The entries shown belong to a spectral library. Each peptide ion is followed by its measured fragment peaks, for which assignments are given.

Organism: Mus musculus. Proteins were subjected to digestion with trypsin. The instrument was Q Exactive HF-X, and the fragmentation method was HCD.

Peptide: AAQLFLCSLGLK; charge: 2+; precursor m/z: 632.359
120.081	58	imm F
122.081	60	?
129.102	49	y1-H2O
130.087	16	y1-NH3
134.993	48	?
143.081	43	b2
147.113	29	y1
153.004	22	?
155.081	19	?
173.092	60	?
178.053	20	?
200.103	22	int AQ
201.087	43	?
203.019	22	?
210.025	34	?
214.154	18	?
219.149	31	?
229.119	15	?
230.149	16	?
247.144	17	?
248.161	15	?
261.160	15	int LF
271.140	98	b3
317.218	38	y3
376.186	18	?
384.224	15	b4
430.301	13	y4
517.334	29	y5
552.318	20	y10-H2O^2
577.318	20	?
620.343	56	y6
623.864	16	?
673.396	14	?
676.390	18	?
733.428	73	y7
746.933	25	?
789.470	19	?
880.496	100	y8
993.580	52	y9
1018.619	17	?
Certainty: 99%